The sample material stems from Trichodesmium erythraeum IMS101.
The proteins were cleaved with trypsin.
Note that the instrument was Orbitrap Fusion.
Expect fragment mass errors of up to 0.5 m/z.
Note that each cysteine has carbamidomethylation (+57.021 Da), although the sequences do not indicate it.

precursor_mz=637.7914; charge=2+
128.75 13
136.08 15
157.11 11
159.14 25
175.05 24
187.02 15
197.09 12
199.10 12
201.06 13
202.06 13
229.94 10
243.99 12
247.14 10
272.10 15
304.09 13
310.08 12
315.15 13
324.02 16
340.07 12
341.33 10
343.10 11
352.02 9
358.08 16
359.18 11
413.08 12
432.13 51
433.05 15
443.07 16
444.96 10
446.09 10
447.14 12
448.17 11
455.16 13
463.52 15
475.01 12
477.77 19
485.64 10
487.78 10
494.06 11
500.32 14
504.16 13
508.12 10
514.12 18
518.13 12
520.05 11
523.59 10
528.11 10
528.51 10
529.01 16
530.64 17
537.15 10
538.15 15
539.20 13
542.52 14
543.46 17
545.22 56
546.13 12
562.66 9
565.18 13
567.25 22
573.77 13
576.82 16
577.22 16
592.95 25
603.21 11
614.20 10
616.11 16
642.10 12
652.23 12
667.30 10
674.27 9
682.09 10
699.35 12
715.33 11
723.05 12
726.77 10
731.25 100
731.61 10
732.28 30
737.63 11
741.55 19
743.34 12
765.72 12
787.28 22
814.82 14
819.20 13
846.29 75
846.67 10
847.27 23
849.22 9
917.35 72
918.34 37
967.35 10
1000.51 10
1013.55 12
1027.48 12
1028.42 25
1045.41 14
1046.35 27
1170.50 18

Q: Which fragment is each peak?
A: 175.05 [y1 +R] | 304.09 [y2 +E] | 432.13 [y3 +Q] | 545.22 [y4 +L] | 731.25 [y5 +W] | 846.29 [y6 +D] | 917.35 [y7 +A] | 1045.41 [y8 +Q] | 229.94 [b2 +ND] | 358.08 [b3 +Q] | 1028.42 [y8-NH3] | 340.07 [b3-H2O] | 159.14 [W immonium] | 433.05 [y3 isotope] | 546.13 [y4 isotope] | 918.34 [y7 isotope]

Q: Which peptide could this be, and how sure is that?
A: NDQADWLQER
Estimated probability: 99%

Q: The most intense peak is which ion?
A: The m/z 731.25 peak is y5, meaning the last 5 residues (WLQER), charge 1+.

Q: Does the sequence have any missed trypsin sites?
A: No.